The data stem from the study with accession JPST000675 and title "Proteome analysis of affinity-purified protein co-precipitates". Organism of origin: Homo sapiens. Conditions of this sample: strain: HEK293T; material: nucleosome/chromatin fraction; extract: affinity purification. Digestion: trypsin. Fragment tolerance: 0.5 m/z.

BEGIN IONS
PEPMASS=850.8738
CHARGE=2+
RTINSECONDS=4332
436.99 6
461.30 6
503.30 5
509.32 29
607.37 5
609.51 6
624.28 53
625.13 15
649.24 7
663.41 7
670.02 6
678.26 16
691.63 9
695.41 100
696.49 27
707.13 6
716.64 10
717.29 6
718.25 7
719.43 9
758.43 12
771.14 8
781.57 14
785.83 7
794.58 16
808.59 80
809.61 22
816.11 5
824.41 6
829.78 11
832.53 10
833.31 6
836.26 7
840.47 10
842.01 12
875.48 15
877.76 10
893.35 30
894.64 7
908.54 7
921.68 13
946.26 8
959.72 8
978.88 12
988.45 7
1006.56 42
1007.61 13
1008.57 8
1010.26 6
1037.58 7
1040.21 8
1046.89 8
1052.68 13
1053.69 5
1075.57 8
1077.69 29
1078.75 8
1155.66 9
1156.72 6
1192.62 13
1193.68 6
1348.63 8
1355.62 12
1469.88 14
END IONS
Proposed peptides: {"MVEDACMLLADYNGR": "99%"}
Modified residues: none
Elemental formula: C70H113N19O24S3
Monoisotopic mass: 1699.7368 Da
Precursor error: -2.2 ppm
Intensity explained: 66%
Bonds covered: 9 of 14
Species: Homo sapiens
Neutral mass: 1699.733 Da
Order not fixed by the main ion series: M1-A5, G14-R15
Fragment assignments:
  695.41 y6+
  808.59 y7+
  624.28 y5+
  1006.56 b9+
  893.35 b8+
  1077.69 b10+
  509.32 y4+
  696.49 y6+ isotope
  809.61 y7+ isotope
  875.48 b8-H2O+
  625.13 y5+ isotope
  1469.88 b13+
  1052.68 y9+
  921.68 y8+
  1007.61 b9+ isotope
  1192.62 b11+
  1355.62 b12+
  842.01 prec-H2O++
  1155.66 y10+
  1078.75 b10+ isotope
  649.24 b6+
  988.45 b9-H2O+
  461.30 y8++
  1156.72 y10+ isotope
  1193.68 b11+ isotope
  607.37 y5-NH3+
  1053.69 y9+ isotope